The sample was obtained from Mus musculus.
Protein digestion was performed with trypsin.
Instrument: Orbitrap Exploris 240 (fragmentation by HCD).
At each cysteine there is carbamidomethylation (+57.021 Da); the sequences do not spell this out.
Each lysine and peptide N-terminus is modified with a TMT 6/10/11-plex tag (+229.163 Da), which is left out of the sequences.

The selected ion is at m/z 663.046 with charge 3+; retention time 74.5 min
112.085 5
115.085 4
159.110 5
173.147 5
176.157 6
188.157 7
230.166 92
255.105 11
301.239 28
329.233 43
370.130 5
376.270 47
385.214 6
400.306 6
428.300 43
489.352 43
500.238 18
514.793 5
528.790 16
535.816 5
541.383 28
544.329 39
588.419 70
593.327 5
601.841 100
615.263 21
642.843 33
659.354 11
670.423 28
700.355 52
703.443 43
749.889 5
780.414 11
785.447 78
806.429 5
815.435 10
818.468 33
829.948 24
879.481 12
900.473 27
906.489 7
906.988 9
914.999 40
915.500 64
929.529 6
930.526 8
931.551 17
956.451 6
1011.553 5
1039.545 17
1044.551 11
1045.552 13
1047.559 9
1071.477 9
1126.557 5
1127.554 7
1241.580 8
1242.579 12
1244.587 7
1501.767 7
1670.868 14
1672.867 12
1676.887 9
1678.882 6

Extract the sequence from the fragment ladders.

Precursor (3+) at m/z 663.046: neutral mass 1986.116 Da.

y-ion series, C-terminus onward, starting at 19.018 (water plus a proton):
y1 376.270: +357.252 = K(+229.16)
y2 489.352: +113.082 = L/I
y3 588.419: +99.067 = V
y4 703.443: +115.024 = D
y5 818.468: +115.025 = D
y6 931.551: +113.083 = L/I
Subtract the last y ion from the whole peptide (MH+): 1055.57 = a gap that this step does not resolve

Stepping through the b ions from the N-terminus, beginning from a proton (1.007):
b1 329.233: +328.226 = V with the terminal +229.16
b2 428.300: +99.067 = V
b3 541.383: +113.083 = L/I
b4 670.423: +129.040 = E
b5 785.447: +115.024 = D
b6 900.473: +115.026 = D

Given the precursor mass, the b ion at 900.473 and the y ion at 931.551 break bonds that are 156.11 apart: R

The matched sequence, VVIEDDRIDDVLK, has a theoretical mass of 1986.140 Da. The mass differences alone cannot distinguish L from I.

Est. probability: 0.99
Matched peaks:
m/z 601.84: y(8)(2+)
m/z 230.17: whole tag
m/z 785.45: b(5)
m/z 588.42: y(3)
m/z 700.36: b(10)(2+)
m/z 376.27: y(1)
m/z 329.23: b(1)
m/z 428.30: b(2)
m/z 703.44: y(4)
m/z 489.35: y(2)
m/z 544.33: y(7)(2+)
m/z 818.47: y(5)
m/z 642.84: b(9)(2+)
m/z 541.38: b(3)
m/z 301.24: a(1)
m/z 670.42: b(4)
m/z 900.47: b(6)
m/z 829.95: y(12)(2+)
m/z 500.24: int(DDRI)
m/z 931.55: y(6)
m/z 1039.55: b(7)-NH3
m/z 528.79: b(7)(2+)
m/z 780.41: y(11)(2+)
m/z 659.35: y(9)(2+)
m/z 385.21: int(DRI)
m/z 400.31: a(2)
m/z 806.43: b(12)(2+)
m/z 749.89: b(11)(2+)
m/z 535.82: y(7)-NH3(2+)
m/z 112.09: immonium R-NH3
m/z 593.33: y(8)-NH3(2+)